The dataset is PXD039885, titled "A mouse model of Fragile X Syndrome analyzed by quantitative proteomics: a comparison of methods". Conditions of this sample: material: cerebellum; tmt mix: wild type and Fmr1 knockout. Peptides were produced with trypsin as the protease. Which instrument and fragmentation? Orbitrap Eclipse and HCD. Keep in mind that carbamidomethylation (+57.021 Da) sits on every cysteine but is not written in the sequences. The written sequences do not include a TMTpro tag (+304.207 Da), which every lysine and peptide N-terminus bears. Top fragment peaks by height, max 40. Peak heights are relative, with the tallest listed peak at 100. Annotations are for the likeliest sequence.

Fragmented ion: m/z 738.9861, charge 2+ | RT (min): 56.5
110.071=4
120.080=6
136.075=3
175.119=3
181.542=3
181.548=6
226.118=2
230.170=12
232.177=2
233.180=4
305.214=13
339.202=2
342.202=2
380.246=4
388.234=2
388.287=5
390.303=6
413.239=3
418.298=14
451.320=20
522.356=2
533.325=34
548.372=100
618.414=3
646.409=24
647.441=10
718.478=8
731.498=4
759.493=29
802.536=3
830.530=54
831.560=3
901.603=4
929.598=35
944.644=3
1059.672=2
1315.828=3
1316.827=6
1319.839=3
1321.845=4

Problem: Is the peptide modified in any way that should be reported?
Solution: No, nothing to report.

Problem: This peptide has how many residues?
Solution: Residues: 8.

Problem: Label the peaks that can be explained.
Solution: y1 +K (451.320); y2 +P (548.372); y3 +V (647.441); y4 +A (718.478); y5 +L (831.560); y6 +L (944.644); y7 +D (1059.672); b1 +L (418.298); b2 +D (533.325); b3 +L (646.409); b4 +L (759.493); b5 +A (830.530); b6 +V (929.598); a1 (390.303); a3 (618.414); a4 (731.498); a5 (802.536); a6 (901.603); internal-DLL (342.202); internal-DLLA (413.239); cleaved tag (305.214)

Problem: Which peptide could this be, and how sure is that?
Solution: LDLLAVPK
Assignment confidence: very strong, 99%